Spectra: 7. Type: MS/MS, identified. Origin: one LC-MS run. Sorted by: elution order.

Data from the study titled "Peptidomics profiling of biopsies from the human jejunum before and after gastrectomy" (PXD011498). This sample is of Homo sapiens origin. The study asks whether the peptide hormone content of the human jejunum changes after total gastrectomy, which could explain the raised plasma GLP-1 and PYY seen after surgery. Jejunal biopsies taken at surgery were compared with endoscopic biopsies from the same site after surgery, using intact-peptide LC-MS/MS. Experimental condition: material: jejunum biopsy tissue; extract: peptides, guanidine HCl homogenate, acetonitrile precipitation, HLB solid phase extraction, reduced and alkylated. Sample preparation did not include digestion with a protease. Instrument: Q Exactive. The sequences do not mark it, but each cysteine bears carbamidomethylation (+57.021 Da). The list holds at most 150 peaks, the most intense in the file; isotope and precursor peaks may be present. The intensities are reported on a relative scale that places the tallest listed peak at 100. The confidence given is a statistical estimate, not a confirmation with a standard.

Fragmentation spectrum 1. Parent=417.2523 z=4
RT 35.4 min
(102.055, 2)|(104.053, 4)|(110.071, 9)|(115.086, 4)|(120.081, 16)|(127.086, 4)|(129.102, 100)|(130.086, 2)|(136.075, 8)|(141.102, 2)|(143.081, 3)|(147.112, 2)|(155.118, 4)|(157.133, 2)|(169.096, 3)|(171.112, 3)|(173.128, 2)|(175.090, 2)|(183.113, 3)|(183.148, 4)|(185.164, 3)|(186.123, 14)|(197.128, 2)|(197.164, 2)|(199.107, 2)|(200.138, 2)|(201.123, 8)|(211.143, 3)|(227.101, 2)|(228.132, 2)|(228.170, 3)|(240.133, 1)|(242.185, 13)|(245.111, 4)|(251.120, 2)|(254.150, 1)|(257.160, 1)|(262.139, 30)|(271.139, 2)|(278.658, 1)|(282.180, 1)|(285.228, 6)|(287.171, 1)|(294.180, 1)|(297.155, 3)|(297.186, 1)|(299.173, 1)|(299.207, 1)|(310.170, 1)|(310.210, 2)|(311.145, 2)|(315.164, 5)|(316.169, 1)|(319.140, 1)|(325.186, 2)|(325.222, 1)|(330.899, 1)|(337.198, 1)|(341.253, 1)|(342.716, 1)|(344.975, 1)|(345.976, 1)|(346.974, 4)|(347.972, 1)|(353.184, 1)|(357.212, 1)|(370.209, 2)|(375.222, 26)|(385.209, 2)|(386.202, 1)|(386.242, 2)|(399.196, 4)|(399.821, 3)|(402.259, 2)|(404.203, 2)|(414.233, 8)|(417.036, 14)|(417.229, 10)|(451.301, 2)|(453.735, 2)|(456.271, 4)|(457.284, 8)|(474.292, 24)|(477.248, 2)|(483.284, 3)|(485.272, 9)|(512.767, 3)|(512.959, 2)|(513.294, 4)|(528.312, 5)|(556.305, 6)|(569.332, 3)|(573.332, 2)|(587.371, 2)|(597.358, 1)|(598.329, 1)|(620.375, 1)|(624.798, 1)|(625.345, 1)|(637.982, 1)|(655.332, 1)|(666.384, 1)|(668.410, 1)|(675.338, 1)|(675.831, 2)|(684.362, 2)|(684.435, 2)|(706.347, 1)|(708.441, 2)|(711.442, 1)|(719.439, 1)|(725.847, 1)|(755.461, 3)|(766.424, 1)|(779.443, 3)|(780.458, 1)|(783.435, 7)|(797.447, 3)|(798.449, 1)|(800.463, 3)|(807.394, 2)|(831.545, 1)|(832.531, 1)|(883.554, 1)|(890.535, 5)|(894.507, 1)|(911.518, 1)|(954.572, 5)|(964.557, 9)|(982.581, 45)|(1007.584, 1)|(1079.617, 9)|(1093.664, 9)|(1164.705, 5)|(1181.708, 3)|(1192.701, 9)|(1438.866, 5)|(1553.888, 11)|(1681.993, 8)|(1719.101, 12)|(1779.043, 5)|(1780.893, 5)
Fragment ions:
102.055: immonium E
115.086: int AA-CO
143.081: int AA
169.096: b(2)-NH3
171.112: int VA
183.148: int PL-CO
186.123: b(2)
199.107: b(4)-NH3++
200.138: int KA
211.143: int PL
228.132: int QV
228.170: int VK
242.185: int LK
245.111: y(2)-NH3
262.139: y(2)
271.139: int AAQ
278.658: b(6)++
282.180: int APL
287.171: a(3)
297.155: b(3)-H2O
299.207: int VKA
310.210: int PLV
315.164: b(3)
316.169: b(3) isotope
341.253: int VLK
342.716: y(6)++
357.212: y(3)-H2O
370.209: int VAAQ
375.222: y(3)
386.242: a(4)
414.233: b(4)
456.271: b(9)++
474.292: y(4)
485.272: b(5)
528.312: a(6)
556.305: b(6)
587.371: y(5)
684.362: b(7)
684.435: y(6)
755.461: y(7)
783.435: b(8)
883.554: y(8)
894.507: b(9)-NH3
911.518: b(9)
954.572: a(10)
964.557: b(10)-H2O
982.581: b(10)
1079.617: b(11)
1093.664: y(10)-NH3
1164.705: y(11)-NH3
1181.708: y(11)
1192.701: b(12)
Putative IDs:
1) GKEVAAQVKAPLVLKD [0.99]
Bond coverage: 13 of 15
Precursor neutral mass: 1664.980 Da
Stretches of unproven order: G1-K2, K15-D16

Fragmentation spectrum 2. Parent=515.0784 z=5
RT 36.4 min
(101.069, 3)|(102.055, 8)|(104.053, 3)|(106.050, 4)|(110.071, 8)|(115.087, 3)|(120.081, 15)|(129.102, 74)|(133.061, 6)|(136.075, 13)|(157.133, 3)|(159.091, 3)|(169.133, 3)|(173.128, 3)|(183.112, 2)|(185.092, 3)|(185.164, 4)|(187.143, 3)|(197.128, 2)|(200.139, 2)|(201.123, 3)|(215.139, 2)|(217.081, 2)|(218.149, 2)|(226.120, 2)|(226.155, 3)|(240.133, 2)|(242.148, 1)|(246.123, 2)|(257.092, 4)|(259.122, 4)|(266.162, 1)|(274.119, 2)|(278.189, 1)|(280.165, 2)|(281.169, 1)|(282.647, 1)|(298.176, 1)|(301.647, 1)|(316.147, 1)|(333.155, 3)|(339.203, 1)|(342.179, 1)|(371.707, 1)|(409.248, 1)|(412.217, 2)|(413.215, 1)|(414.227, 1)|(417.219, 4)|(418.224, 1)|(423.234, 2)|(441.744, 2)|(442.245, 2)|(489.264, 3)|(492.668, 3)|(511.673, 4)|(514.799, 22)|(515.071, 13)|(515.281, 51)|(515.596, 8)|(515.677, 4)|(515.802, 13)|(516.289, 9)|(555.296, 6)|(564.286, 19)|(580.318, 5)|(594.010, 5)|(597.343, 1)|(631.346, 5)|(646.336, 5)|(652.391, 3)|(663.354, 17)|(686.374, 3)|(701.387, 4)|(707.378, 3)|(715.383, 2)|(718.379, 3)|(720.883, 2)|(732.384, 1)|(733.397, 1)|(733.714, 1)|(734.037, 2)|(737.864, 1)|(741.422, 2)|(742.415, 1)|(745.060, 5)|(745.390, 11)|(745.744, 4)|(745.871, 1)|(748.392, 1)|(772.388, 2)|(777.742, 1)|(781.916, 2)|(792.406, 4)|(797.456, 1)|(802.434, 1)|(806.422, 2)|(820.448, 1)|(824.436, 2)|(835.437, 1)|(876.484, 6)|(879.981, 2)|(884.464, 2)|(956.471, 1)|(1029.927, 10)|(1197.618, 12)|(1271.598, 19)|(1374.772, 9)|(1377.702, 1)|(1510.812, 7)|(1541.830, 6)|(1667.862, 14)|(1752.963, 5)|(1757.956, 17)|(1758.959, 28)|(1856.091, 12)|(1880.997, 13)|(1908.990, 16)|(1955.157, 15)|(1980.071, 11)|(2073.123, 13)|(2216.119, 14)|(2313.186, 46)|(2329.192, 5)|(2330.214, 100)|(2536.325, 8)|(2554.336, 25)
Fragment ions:
101.069: immonium Q
102.055: immonium E
120.081: immonium F
133.061: y(1)
242.148: b(2)
282.647: y(4)++
339.203: b(3)
417.219: y(3)
418.224: y(3) isotope
511.673: prec-NH3^5
564.286: y(4)
646.336: y(5)-NH3
663.354: y(5)
745.060: y(19)+++
745.390: y(19)+++ isotope
772.388: y(13)-NH3++
792.406: y(6)
824.436: y(14)++
1197.618: b(11)
1374.772: y(11)
1908.990: b(17)
2073.123: y(18)
2216.119: y(19)-NH3
2313.186: y(20)-NH3
2330.214: y(20)
Putative IDs:
1) [+42.0106]-AKPCGVRLSGEARKQVEVFRQN [0.90]
Bond coverage: 10 of 21
Precursor neutral mass: 2570.356 Da
Stretches of unproven order: A1-K2, G5-L8, S9-E11, A12-V16, R20-Q21

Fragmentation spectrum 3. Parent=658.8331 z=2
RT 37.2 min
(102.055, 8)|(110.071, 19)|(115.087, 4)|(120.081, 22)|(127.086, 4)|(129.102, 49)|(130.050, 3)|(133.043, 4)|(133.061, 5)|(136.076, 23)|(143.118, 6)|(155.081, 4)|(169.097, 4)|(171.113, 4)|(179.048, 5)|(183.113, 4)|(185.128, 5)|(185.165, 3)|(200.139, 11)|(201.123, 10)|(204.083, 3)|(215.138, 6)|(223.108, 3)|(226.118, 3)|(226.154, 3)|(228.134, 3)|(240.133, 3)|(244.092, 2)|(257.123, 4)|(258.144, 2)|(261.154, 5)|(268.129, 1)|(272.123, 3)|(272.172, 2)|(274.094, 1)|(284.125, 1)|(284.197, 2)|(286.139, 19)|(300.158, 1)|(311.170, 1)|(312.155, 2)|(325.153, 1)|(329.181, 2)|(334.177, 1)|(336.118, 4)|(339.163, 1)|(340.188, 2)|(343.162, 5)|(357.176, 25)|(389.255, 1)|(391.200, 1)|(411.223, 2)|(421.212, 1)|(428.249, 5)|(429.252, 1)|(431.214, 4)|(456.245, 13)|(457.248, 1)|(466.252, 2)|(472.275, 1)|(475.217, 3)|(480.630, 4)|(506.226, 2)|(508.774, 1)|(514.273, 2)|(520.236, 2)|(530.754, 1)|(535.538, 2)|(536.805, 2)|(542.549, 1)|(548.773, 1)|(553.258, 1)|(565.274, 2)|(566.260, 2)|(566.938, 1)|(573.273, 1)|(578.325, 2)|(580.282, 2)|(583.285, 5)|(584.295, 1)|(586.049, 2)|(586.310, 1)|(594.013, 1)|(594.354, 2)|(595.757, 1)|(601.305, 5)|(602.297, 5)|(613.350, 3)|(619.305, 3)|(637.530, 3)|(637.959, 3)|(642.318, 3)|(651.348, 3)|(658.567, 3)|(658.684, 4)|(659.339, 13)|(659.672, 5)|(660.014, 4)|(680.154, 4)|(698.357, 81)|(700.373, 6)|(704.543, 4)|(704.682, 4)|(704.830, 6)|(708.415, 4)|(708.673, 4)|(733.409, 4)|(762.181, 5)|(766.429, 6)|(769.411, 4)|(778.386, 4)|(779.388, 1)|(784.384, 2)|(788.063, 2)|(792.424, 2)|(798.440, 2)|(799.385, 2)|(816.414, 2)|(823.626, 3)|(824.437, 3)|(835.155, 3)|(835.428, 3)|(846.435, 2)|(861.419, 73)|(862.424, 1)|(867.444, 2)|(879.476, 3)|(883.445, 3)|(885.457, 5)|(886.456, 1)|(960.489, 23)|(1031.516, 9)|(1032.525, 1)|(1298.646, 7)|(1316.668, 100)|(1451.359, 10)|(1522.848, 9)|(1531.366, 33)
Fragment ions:
136.076: immonium Y
258.144: a(3)
268.129: b(3)-H2O
272.172: y(2)
284.197: int IAV
286.139: b(3)
300.158: int DIA
329.181: a(4)
334.177: int AVY
339.163: b(4)-H2O
357.176: b(4)
428.249: a(5)
429.252: a(5) isotope
431.214: y(8)++
456.245: b(5)
457.248: b(5) isotope
514.273: y(5)
601.305: y(6)
619.305: b(6)
698.357: y(7)
861.419: y(8)
862.424: y(8) isotope
960.489: y(9)
1031.516: y(10)
1032.525: y(10) isotope
Putative IDs:
1) GDIAVYPSGNARP [0.99]
Bond coverage: 7 of 12
Precursor neutral mass: 1315.652 Da
Stretches of unproven order: G1-I3, G9-A11, R12-P13

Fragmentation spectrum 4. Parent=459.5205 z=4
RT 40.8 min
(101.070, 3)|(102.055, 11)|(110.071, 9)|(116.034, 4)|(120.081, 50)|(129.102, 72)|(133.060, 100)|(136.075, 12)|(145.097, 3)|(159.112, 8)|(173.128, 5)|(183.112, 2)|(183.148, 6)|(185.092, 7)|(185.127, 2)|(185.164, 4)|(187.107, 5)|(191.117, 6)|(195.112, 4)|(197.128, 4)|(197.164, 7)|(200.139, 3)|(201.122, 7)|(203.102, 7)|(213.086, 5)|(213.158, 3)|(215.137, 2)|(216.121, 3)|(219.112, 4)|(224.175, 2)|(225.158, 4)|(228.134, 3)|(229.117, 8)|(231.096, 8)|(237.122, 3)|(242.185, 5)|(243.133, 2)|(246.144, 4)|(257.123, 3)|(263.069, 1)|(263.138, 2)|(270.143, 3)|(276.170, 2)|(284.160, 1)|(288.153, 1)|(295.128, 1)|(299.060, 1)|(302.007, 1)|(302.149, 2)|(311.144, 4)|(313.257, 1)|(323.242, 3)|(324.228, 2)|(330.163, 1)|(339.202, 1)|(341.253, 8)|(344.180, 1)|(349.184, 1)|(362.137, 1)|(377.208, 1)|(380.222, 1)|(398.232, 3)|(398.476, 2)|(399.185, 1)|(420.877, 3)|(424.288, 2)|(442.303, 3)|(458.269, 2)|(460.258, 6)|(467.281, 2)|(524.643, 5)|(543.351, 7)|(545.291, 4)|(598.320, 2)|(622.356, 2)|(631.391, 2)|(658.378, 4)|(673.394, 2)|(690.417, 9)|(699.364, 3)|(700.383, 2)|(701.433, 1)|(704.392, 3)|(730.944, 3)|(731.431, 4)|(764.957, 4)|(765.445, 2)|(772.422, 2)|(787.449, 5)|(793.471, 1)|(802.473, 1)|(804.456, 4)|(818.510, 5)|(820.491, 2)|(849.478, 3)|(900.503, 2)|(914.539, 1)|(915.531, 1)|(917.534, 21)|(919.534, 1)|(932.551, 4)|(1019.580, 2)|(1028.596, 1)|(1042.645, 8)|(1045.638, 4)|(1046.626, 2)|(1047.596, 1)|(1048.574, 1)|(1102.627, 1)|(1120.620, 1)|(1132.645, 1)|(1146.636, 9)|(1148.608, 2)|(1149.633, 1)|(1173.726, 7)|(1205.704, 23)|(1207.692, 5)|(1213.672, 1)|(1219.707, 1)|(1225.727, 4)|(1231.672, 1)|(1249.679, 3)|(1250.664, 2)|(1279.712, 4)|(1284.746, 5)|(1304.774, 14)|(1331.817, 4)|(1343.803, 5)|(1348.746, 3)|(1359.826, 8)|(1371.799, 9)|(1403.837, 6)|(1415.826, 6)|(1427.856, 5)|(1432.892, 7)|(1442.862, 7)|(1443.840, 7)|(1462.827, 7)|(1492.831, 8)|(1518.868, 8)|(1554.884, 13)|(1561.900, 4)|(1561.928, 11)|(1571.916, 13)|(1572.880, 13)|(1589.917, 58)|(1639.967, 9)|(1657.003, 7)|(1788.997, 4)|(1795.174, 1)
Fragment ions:
102.055: immonium E
116.034: y(1)-NH3
120.081: immonium F
133.060: y(1)
159.112: int SV-CO
173.128: int VT-CO
183.112: int VT-H2O
185.092: int TT-H2O
185.164: int LV-CO
187.107: int SV
201.122: int VT
203.102: int TT
213.086: int TE-H2O
213.158: int LV
215.137: int EL-CO
224.175: b(2)-H2O
225.158: b(2)-NH3
228.134: y(2)-H2O
229.117: y(2)-NH3
231.096: int TE
242.185: b(2)
243.133: int EL
246.144: y(2)
270.143: int SVT-H2O
276.170: int FK
288.153: int SVT
313.257: a(3)
323.242: b(3)-H2O
324.228: b(3)-NH3
330.163: int VTE
341.253: b(3)
344.180: int TEL
424.288: b(4)-H2O
442.303: b(4)
543.351: b(5)
673.394: b(6)-NH3
690.417: b(6)
730.944: b(13)++
772.422: y(7)-H2O
818.510: b(7)
914.539: b(8)-H2O
932.551: b(8)
1045.638: b(9)
1173.726: b(10)
1359.826: b(12)
1442.862: b(13)-H2O
1443.840: b(13)-NH3
1561.928: a(14)
1571.916: b(14)-H2O
1572.880: b(14)-NH3
1589.917: b(14)
Putative IDs:
1) KLVTTFKNIKSVTELN [0.99]
Bond coverage: 13 of 15
Precursor neutral mass: 1834.053 Da
Stretches of unproven order: K1-L2, S11-V12

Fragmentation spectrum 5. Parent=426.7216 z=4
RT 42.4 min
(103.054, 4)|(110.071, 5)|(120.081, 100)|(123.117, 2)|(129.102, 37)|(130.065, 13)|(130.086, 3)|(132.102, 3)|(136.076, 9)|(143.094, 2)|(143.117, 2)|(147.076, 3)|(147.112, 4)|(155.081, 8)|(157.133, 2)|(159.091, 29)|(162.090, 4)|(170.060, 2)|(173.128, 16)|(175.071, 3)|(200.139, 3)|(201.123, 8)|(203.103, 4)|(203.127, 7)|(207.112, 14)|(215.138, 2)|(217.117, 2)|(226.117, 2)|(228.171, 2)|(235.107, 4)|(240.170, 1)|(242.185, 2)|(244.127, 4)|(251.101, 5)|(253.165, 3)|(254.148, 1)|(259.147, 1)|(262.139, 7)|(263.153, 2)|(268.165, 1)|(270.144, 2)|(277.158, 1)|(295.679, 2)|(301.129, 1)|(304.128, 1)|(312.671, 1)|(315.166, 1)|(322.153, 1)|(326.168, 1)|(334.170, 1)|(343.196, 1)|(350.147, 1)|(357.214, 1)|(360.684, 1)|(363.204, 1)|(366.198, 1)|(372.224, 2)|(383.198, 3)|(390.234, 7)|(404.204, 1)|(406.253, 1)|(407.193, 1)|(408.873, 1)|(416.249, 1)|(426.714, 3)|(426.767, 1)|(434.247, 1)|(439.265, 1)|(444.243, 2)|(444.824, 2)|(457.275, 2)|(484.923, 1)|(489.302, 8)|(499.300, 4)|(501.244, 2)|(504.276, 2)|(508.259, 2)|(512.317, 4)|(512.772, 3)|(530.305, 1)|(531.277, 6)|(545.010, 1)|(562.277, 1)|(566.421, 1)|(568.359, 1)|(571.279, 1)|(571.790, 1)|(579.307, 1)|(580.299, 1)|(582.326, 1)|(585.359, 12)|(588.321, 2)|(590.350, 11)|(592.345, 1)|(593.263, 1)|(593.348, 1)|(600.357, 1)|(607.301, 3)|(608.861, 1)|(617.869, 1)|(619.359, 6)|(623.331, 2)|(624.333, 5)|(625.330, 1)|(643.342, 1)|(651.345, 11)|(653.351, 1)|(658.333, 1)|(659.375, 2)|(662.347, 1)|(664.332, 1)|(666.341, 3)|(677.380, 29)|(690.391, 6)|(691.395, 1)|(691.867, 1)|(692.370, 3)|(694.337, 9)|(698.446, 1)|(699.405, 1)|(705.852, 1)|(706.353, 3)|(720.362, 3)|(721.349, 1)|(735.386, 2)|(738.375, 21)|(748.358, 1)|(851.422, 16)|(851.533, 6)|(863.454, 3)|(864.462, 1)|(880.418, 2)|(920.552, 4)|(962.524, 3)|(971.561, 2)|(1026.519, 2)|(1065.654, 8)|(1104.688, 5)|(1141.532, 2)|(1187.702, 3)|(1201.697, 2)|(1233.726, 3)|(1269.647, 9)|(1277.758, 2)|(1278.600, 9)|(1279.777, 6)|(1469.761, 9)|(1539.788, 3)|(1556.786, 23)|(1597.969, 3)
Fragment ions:
120.081: immonium F
129.102: y(1)-H2O
130.086: y(1)-NH3
136.076: immonium Y
147.076: int SS-CO
147.112: y(1)
159.091: immonium W
173.128: int SL-CO
175.071: int SS
201.123: int SL
207.112: a(2)
228.171: int VK
235.107: b(2)
242.185: int LK
244.127: y(2)-H2O
262.139: y(2)
295.679: y(5)++
304.128: b(3)-H2O
322.153: int YW-CO
343.196: int VKD
350.147: int YW
357.214: int LKD
372.224: y(3)-H2O
390.234: y(3)
407.193: int KDY
416.249: int SSLK
444.243: int SLKD
489.302: y(4)
562.277: y(9)-H2O++
571.279: y(9)++
590.350: y(5)
659.375: y(6)-H2O
677.380: y(6)
691.867: y(11)++
735.386: y(12)++
863.454: y(7)
864.462: y(7) isotope
1026.519: y(8)
1269.647: y(10)
1469.761: y(12)
1556.786: y(13)
Putative IDs:
1) FSSLKDYWSTVKDK [0.99]
Bond coverage: 13 of 13
Precursor neutral mass: 1702.857 Da
Stretches of unproven order: none

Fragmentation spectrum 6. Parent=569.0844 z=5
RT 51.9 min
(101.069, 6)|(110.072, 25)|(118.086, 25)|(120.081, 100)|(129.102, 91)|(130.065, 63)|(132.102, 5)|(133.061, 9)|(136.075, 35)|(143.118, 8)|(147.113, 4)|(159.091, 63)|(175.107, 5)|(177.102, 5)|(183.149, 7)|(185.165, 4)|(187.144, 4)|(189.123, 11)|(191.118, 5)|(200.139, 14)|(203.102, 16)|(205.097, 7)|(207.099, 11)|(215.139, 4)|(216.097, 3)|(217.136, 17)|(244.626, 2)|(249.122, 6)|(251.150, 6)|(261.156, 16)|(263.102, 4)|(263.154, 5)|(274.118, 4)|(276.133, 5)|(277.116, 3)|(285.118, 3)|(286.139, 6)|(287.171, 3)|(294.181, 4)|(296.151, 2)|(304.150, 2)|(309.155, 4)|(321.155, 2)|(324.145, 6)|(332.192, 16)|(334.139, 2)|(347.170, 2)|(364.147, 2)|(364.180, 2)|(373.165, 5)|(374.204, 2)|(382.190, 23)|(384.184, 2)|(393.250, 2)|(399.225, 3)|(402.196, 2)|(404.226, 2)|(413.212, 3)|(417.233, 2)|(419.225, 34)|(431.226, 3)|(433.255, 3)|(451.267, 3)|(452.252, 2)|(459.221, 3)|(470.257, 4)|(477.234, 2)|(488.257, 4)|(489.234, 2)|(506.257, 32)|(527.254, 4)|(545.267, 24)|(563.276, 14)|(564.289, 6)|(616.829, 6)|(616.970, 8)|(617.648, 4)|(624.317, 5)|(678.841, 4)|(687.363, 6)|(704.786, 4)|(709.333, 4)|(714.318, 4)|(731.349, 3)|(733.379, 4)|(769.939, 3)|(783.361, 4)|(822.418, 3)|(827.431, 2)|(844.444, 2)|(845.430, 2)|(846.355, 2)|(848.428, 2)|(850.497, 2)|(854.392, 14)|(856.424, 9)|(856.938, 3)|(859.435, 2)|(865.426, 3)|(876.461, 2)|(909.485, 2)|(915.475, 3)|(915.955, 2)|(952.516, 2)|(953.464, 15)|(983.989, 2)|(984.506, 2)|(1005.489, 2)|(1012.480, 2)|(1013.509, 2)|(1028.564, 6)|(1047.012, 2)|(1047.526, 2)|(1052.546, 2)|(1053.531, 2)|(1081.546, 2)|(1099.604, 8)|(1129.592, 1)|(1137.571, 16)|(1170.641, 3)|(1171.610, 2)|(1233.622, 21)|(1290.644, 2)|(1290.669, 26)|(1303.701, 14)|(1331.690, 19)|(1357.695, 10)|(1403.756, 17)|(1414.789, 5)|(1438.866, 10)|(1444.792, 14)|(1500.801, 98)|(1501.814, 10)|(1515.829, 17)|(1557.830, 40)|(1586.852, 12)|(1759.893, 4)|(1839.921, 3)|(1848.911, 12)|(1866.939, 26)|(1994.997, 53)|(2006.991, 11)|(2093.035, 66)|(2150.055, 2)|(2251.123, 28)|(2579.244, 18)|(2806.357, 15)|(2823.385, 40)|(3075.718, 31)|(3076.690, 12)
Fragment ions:
110.072: immonium H
120.081: immonium F
133.061: y(1)
159.091: immonium W
217.136: a(2)
244.626: y(5)-H2O++
261.156: y(2)
287.171: int SAK
332.192: y(3)
334.139: int AFD
347.170: int FQA
364.180: b(3)-H2O
374.204: int SSAK
382.190: b(3)
402.196: y(4)-NH3
404.226: int KFQ
419.225: y(4)
477.234: b(8)++
489.234: y(5)-NH3
506.257: y(5)
545.267: y(6)-H2O
563.276: y(6)
678.841: b(11)++
731.349: y(7)-H2O
783.361: b(6)
854.392: b(7)
953.464: b(8)
1047.012: b(17)++
1081.546: b(9)
1137.571: y(20)++
1759.893: b(14)
2093.035: b(17)
2579.244: y(22)-H2O
Putative IDs:
1) MLHWSQAVKFQKFQAFDWGSSAKN [0.99]
Bond coverage: 15 of 23
Precursor neutral mass: 2840.386 Da
Stretches of unproven order: M1-H3, S5-Q6, F10-Q11, K12-Q14, A15-D17

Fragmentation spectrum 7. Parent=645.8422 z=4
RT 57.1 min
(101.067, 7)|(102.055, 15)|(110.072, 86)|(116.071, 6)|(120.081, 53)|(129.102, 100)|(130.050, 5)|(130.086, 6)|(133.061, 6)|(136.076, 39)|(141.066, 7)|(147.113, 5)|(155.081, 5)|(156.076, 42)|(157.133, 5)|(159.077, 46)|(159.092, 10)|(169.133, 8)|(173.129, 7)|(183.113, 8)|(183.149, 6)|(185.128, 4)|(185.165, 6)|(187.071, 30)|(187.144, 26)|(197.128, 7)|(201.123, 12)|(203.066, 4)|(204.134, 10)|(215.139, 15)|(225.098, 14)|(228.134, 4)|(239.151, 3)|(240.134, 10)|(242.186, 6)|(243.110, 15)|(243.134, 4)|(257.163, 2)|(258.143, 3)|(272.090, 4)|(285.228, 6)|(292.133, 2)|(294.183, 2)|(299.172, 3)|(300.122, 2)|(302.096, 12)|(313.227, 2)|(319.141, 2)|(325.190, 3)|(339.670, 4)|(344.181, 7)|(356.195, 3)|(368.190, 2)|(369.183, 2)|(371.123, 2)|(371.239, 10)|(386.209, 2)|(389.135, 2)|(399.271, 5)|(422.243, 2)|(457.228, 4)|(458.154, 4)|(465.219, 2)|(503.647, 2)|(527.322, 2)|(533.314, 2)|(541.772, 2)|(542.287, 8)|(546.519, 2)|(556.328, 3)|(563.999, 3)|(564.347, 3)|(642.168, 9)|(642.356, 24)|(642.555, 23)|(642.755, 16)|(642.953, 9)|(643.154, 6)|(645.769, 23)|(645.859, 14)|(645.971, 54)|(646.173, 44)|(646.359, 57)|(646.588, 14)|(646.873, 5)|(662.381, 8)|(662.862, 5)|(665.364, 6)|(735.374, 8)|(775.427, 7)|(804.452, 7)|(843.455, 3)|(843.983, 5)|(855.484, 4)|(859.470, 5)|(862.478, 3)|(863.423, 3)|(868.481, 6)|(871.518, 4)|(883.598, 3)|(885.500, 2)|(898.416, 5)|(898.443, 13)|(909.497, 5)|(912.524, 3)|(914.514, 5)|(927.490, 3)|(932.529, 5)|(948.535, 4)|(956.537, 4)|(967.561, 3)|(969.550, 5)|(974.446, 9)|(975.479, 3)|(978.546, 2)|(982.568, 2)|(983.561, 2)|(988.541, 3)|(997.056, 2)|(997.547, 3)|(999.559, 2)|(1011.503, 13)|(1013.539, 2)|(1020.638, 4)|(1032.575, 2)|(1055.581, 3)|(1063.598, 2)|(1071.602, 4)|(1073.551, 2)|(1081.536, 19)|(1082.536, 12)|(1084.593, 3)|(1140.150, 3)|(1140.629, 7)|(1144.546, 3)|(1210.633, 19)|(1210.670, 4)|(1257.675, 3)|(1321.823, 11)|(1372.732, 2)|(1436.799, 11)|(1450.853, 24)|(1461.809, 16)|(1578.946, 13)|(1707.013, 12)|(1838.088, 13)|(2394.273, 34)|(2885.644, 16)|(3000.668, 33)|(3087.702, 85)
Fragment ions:
102.055: immonium E
110.072: immonium H
136.076: immonium Y
156.076: y(1)
159.077: a(2)
187.071: b(2)
225.098: y(2)-H2O
243.110: y(2)
299.172: int QVA
302.096: b(3)
339.670: y(6)++
356.195: y(3)
371.123: b(4)-H2O
389.135: b(4)
458.154: b(5)-H2O
541.772: y(10)++
859.470: y(16)-NH3++
898.416: y(8)
974.446: b(9)
1011.503: y(9)
1144.546: b(11)
1210.633: y(11)
1436.799: y(13)
2394.273: y(22)
Putative IDs:
1) DADSSIEKQVALLKALYGHGQISH [0.90]
Bond coverage: 13 of 23
Precursor neutral mass: 2579.340 Da
Stretches of unproven order: D1-A2, S5-Q9, V10-A11, Y17-G18, H19-Q21